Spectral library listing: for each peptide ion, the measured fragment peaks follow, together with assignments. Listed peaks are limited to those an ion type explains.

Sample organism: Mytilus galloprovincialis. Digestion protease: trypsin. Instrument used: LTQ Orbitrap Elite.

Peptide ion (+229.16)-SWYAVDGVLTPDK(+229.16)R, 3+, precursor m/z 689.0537
136.075 16 Imm-Y
175.119 21 y1
230.170 100 cleaved tag
266.691 16 y2 2+
289.207 12 a1
317.202 24 b1
503.282 22 b2
515.350 9 y2-NH3
532.377 26 y2
666.344 46 b3
727.430 19 y4-NH3
737.380 46 b4
744.457 11 y4
836.450 10 b5
845.498 9 y5
951.474 23 b6
958.584 12 y6
1008.498 37 b7
1114.681 14 y8
P(correct): 99%

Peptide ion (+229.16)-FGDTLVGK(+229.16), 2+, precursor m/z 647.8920
230.170 100 cleaved tag
274.103 6 int. GDT
349.243 12 a1
376.276 8 y1
377.238 9 b1
433.297 34 y2
532.365 21 y3
549.286 53 b3
622.340 8 a4
645.449 12 y4
650.334 24 b4
735.424 18 a5
745.405 3 b5-H2O
746.495 17 y5
763.417 29 b5
862.483 14 b6
918.547 12 y7
919.504 4 b7
1294.774 10 precursor
P(correct): 99%